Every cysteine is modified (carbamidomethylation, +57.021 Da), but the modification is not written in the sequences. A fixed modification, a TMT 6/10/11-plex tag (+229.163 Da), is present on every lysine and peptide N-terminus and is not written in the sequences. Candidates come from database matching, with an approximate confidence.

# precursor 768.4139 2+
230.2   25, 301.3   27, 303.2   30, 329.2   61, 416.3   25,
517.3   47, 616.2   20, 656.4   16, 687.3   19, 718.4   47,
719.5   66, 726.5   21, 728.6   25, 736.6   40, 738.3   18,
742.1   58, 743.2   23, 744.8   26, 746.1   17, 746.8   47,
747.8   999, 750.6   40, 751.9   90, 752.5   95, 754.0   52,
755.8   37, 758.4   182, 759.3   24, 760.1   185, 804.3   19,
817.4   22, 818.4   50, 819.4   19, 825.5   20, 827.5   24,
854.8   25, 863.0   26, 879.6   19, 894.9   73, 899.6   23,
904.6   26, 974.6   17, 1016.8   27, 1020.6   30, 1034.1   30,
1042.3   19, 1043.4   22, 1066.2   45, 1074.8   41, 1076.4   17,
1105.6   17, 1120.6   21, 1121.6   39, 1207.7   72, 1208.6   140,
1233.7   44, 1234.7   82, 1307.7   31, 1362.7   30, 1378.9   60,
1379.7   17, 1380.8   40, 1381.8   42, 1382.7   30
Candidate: VSTSNVSSLEGAR [0.99]
Calculated mass: 1534.8154 Da
Explained intensity: 15%
Bond coverage: 7 of 12
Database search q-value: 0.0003
Source protein: Fatty acid synthase (Fasn, P12785)
Residues: 1935-1947
Organism: Rattus norvegicus
Measured neutral mass: 1534.813 Da
Residues the ladder does not order: S4-N5, S8-E10, G11-R13
Interpreted peaks: y12 = 1207.7; y7 = 719.5; b1 = 329.2; y8 = 818.4; b3 = 517.3; b5 = 718.4; b10 = 1233.7; y3 = 303.2; a1 = 301.3; b7 = 904.6; b2 = 416.3; b6 = 817.4; y11 = 1120.6; y8 iso1 = 819.4

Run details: Origin (species): Rattus norvegicus. The sample: strain: Han Wistar (RjHan:WI); time: 12 weeks on diet; diet: CDAA and CSAA animals mixed in one TMT plex. The digest was prepared with trypsin. Which instrument and fragmentation? Orbitrap Fusion Lumos and CID. Fragments were measured at unit resolution, so match them within 0.5 m/z.